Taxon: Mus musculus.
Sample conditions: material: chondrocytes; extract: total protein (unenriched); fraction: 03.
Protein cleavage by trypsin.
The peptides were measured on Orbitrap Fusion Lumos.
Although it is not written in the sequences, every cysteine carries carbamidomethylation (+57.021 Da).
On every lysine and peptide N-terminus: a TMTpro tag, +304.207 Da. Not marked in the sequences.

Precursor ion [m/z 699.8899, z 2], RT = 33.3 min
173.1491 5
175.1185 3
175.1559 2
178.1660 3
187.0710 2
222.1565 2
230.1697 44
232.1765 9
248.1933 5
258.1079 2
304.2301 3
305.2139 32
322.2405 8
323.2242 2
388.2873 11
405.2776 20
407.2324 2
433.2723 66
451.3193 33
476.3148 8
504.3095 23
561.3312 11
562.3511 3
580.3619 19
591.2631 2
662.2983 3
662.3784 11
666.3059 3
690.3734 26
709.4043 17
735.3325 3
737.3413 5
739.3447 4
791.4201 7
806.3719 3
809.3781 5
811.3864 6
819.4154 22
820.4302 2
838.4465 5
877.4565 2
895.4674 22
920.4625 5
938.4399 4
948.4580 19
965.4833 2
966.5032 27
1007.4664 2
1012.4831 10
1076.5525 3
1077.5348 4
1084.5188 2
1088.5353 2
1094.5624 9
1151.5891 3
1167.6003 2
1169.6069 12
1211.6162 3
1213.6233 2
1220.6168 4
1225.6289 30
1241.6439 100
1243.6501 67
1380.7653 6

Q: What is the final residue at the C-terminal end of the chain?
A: Lysine [K].

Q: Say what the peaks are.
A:
451.3193 → y1 +K
580.3619 → y2 +E
709.4043 → y3 +E
838.4465 → y4 +E
895.4674 → y5 +G
966.5032 → y6 +A
433.2723 → b1 +Q
504.3095 → b2 +A
561.3312 → b3 +G
690.3734 → b4 +E
819.4154 → b5 +E
948.4580 → b6 +E
562.3511 → y2-H2O
820.4302 → y4-H2O
877.4565 → y5-H2O
405.2776 → a1
476.3148 → a2
662.3784 → a4
791.4201 → a5
920.4625 → a6
187.0710 → GE internal
258.1079 → AGE internal
305.2139 → tag ion

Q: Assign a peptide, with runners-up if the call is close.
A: QAGEEEK - 99%

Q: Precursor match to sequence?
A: m/z calculated: 699.8897. Resulting error: +0.4 ppm.

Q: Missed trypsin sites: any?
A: Zero.

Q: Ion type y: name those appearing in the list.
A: y1, y2, y3, y4, y5 and y6.

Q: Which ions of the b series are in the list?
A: b1, b2, b3, b4, b5 and b6.